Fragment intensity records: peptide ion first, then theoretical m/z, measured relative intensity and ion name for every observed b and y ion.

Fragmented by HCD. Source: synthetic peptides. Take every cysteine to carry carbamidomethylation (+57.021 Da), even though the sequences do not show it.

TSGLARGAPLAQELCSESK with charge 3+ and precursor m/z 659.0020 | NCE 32
Ion at 147.113, int. 22.0 <y1>
Ion at 189.087, int. 32.0 <b2>
Ion at 234.145, int. 47.0 <y2>
Ion at 246.108, int. 4.0 <b3>
Ion at 357.698, int. 14.0 <b8 2+>
Ion at 359.193, int. 2.0 <b4>
Ion at 362.171, int. 7.0 <y6 2+>
Ion at 363.187, int. 12.0 <y3>
Ion at 406.225, int. 46.0 <b9 2+>
Ion at 450.219, int. 46.0 <y4>
Ion at 462.767, int. 29.0 <b10 2+>
Ion at 490.721, int. 3.0 <y8 2+>
Ion at 498.285, int. 19.0 <b11 2+>
Ion at 562.315, int. 14.0 <b12 2+>
Ion at 586.331, int. 9.0 <b6>
Ion at 610.250, int. 84.0 <y5>
Ion at 626.836, int. 17.0 <b13 2+>
Ion at 631.308, int. 15.0 <y11 2+>
Ion at 643.352, int. 4.0 <b7>
Ion at 714.389, int. 100.0 <b8>
Ion at 723.334, int. 95.0 <y6>
Ion at 808.907, int. 18.0 <y15 2+>
Ion at 811.442, int. 2.0 <b9>
Ion at 852.377, int. 100.0 <y7>
Ion at 865.449, int. 2.0 <y16 2+>
Ion at 893.959, int. 56.0 <y17 2+>
Ion at 924.526, int. 72.0 <b10>
Ion at 937.475, int. 15.0 <y18 2+>
Ion at 980.435, int. 46.0 <y8>
Ion at 995.563, int. 76.0 <b11>
Ion at 1051.472, int. 42.0 <y9>
Ion at 1123.622, int. 9.0 <b12>
Ion at 1164.557, int. 11.0 <y10>
Ion at 1252.664, int. 4.0 <b13>
Ion at 1261.609, int. 7.0 <y11>

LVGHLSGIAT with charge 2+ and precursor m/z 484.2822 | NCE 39
Ion at 120.066, int. 100.0 <y1>
Ion at 191.103, int. 32.0 <y2>
Ion at 213.160, int. 5.0 <b2>
Ion at 270.181, int. 1.0 <b3>
Ion at 407.240, int. 32.0 <b4>
Ion at 520.324, int. 16.0 <b5>
Ion at 607.356, int. 5.0 <b6>
Ion at 664.378, int. 49.0 <b7>
Ion at 755.405, int. 3.0 <y8>
Ion at 777.462, int. 18.0 <b8>
Ion at 848.499, int. 3.0 <b9>

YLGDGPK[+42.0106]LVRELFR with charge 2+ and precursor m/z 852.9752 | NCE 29
Ion at 175.119, int. 7.0 <y1>
Ion at 277.155, int. 2.0 <b2>
Ion at 435.271, int. 3.0 <y3>
Ion at 564.314, int. 1.0 <y4>
Ion at 600.367, int. 1.0 <y9 2+>
Ion at 628.877, int. 100.0 <y10 2+>
Ion at 714.902, int. 2.0 <y12 2+>
Ion at 1270.679, int. 1.0 <b11>
Ion at 1530.832, int. 2.0 <b13>

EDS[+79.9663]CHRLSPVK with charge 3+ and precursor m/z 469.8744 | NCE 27
Ion at 147.113, int. 100.0 <y1>
Ion at 245.077, int. 5.0 <b2>
Ion at 246.181, int. 4.0 <y2>
Ion at 343.234, int. 18.0 <y3>
Ion at 350.229, int. 29.0 <y6 2+>
Ion at 418.759, int. 43.0 <y7 2+>
Ion at 430.266, int. 15.0 <y4>
Ion at 498.774, int. 16.0 <y8 2+>
Ion at 543.350, int. 13.0 <y5>
Ion at 582.273, int. 65.0 <y9 2+>
Ion at 631.255, int. 5.0 <b10 2+>
Ion at 639.787, int. 7.0 <y10 2+>

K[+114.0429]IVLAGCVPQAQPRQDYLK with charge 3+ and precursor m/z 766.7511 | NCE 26
Ion at 147.113, int. 4.0 <y1>
Ion at 260.197, int. 2.0 <y2>
Ion at 356.229, int. 20.0 <b2>
Ion at 423.260, int. 6.0 <y3>
Ion at 455.298, int. 22.0 <b3>
Ion at 568.382, int. 10.0 <b4>
Ion at 639.419, int. 9.0 <b5>
Ion at 672.357, int. 20.0 <y11 2+>
Ion at 696.440, int. 1.0 <b6>
Ion at 721.891, int. 4.0 <y12 2+>
Ion at 801.906, int. 6.0 <y13 2+>
Ion at 816.954, int. 1.0 <b14 2+>
Ion at 830.417, int. 47.0 <y14 2+>
Ion at 856.471, int. 2.0 <b7>
Ion at 865.936, int. 51.0 <y15 2+>
Ion at 919.500, int. 7.0 <y7>
Ion at 922.478, int. 73.0 <y16 2+>
Ion at 938.497, int. 5.0 <b16 2+>
Ion at 955.539, int. 5.0 <b8>
Ion at 972.012, int. 100.0 <y17 2+>
Ion at 1020.028, int. 2.0 <b17 2+>
Ion at 1028.554, int. 10.0 <y18 2+>
Ion at 1047.558, int. 2.0 <y8>
Ion at 1076.570, int. 3.0 <b18 2+>
Ion at 1118.595, int. 2.0 <y9>
Ion at 1343.707, int. 16.0 <y11>

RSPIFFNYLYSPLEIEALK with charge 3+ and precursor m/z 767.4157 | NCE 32
Ion at 147.113, int. 7.0 <y1>
Ion at 244.140, int. 2.0 <b2>
Ion at 260.197, int. 5.0 <y2>
Ion at 331.234, int. 9.0 <y3>
Ion at 341.193, int. 3.0 <b3>
Ion at 374.711, int. 7.0 <b6 2+>
Ion at 431.732, int. 13.0 <b7 2+>
Ion at 454.277, int. 21.0 <b4>
Ion at 456.774, int. 44.0 <y8 2+>
Ion at 460.277, int. 15.0 <y4>
Ion at 500.290, int. 9.0 <y9 2+>
Ion at 513.264, int. 38.0 <b8 2+>
Ion at 569.806, int. 5.0 <b9 2+>
Ion at 573.361, int. 17.0 <y5>
Ion at 601.346, int. 45.0 <b5>
Ion at 651.338, int. 1.0 <b10 2+>
Ion at 702.403, int. 17.0 <y6>
Ion at 748.414, int. 27.0 <b6>
Ion at 815.487, int. 14.0 <y7>
Ion at 862.457, int. 100.0 <b7>
Ion at 864.443, int. 10.0 <b14 2+>
Ion at 912.540, int. 74.0 <y8>
Ion at 999.572, int. 59.0 <y9>
Ion at 1025.520, int. 71.0 <b8>
Ion at 1138.604, int. 38.0 <b9>
Ion at 1162.635, int. 65.0 <y10>
Ion at 1275.719, int. 14.0 <y11>
Ion at 1301.668, int. 7.0 <b10>
Ion at 1388.700, int. 3.0 <b11>

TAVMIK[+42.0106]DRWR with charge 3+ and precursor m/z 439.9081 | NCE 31
Ion at 173.092, int. 23.0 <b2>
Ion at 175.119, int. 6.0 <y1>
Ion at 259.153, int. 14.0 <y3 2+>
Ion at 272.160, int. 2.0 <b3>
Ion at 361.198, int. 4.0 <y2>
Ion at 401.720, int. 4.0 <y5 2+>
Ion at 458.262, int. 23.0 <y6 2+>
Ion at 517.299, int. 8.0 <y3>
Ion at 523.782, int. 68.0 <y7 2+>
Ion at 573.316, int. 100.0 <y8 2+>
Ion at 608.835, int. 31.0 <y9 2+>
Ion at 632.326, int. 2.0 <y4>
Ion at 802.432, int. 1.0 <y5>

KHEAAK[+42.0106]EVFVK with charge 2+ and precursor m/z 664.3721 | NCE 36
Ion at 147.113, int. 100.0 <y1>
Ion at 246.181, int. 60.0 <y2>
Ion at 266.161, int. 36.9 <b2>
Ion at 354.195, int. 23.1 <b6 2+>
Ion at 393.250, int. 49.2 <y3>
Ion at 395.204, int. 9.2 <b3>
Ion at 418.717, int. 41.5 <b7 2+>
Ion at 466.241, int. 7.7 <b4>
Ion at 468.251, int. 35.4 <b8 2+>
Ion at 492.318, int. 29.2 <y4>
Ion at 537.278, int. 6.2 <b5>
Ion at 600.325, int. 93.8 <y10 2+>
Ion at 621.361, int. 15.4 <y5>
Ion at 707.383, int. 24.6 <b6>
Ion at 791.466, int. 7.7 <y6>
Ion at 836.426, int. 52.3 <b7>
Ion at 862.503, int. 26.2 <y7>
Ion at 933.540, int. 64.6 <y8>
Ion at 935.495, int. 61.5 <b8>
Ion at 1062.583, int. 87.7 <y9>
Ion at 1082.563, int. 43.1 <b9>
Ion at 1199.642, int. 16.9 <y10>

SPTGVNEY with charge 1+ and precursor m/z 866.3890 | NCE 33
Ion at 182.081, int. 3.0 <y1>
Ion at 185.092, int. 28.0 <b2>
Ion at 286.140, int. 20.0 <b3>
Ion at 311.124, int. 7.0 <y2>
Ion at 343.161, int. 100.0 <b4>
Ion at 425.167, int. 18.0 <y3>
Ion at 442.230, int. 83.0 <b5>
Ion at 556.273, int. 33.0 <b6>
Ion at 581.257, int. 8.0 <y5>
Ion at 685.315, int. 36.0 <b7>
Ion at 779.357, int. 19.0 <y7>